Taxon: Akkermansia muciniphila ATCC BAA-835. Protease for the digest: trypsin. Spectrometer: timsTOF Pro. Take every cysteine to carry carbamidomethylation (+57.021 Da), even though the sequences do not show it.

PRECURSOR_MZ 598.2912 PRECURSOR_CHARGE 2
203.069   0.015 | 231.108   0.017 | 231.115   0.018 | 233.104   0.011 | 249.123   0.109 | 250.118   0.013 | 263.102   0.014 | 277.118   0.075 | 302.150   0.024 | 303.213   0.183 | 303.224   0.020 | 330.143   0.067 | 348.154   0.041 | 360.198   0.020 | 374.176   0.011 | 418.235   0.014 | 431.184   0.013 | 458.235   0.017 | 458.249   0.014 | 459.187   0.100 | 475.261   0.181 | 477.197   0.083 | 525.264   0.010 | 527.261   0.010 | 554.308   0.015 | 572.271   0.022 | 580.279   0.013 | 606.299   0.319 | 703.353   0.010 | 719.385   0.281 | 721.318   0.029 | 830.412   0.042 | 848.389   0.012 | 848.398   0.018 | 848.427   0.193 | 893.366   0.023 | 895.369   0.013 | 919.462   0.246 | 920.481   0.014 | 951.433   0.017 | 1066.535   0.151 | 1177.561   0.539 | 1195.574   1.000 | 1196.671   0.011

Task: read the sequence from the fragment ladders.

With a charge of 2+, the precursor at m/z 598.2912 amounts to 1194.568 Da as a neutral molecule.

For the y series, read from the C-terminus and start from water plus a proton (19.018):
y2 303.213: +284.195 = perhaps K + R (order unknown)
y3 418.235: +115.022 = D
y4 475.261: +57.026 = G
y5 606.299: +131.038 = M
y6 719.385: +113.086 = L/I
y7 848.427: +129.042 = E
y8 919.462: +71.035 = A
y9 1066.535: +147.073 = F
Delta (MH+ - last y): 129.04 = E

Series: b; read from: N-terminus; start: a proton (1.007):
b2 277.118: +276.111 = perhaps E + F (order unknown)
b3 348.154: +71.036 = A
b4 477.197: +129.043 = E
b6 721.318: +244.121 = perhaps F + P, or L/I + M (order unknown)
b8 893.366: +172.048 = perhaps D + G (order unknown)
MH+ minus water minus the last b ion: 284.20 = perhaps K + R (order unknown)

What the steps support is EFAELMGD[gap 284.195]; they leave the rest open. Mass does not tell L from I, so L stands for either.

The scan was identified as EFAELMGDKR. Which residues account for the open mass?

284.195 = KR (calculated 284.196)
Calculated mass 1194.570 Da; observed 1194.568 Da.

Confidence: 99%
Matched peaks: a2+ at 249.12 | b2+ at 277.12 | LMG internal at 302.15 | y2+ at 303.21 | b3-H2O+ at 330.14 | b3+ at 348.15 | y6++ at 360.20 | ELM internal at 374.18 | y3+ at 418.24 | y4-NH3+ at 458.24 | b4-H2O+ at 459.19 | y4+ at 475.26 | b4+ at 477.20 | y9-NH3++ at 525.26 | b5-H2O+ at 572.27 | y5+ at 606.30 | y6+ at 719.39 | b6+ at 721.32 | y7-H2O+ at 830.41 | y7+ at 848.43 | b8+ at 893.37 | y8+ at 919.46 | y9+ at 1066.54 | prec+ at 1195.57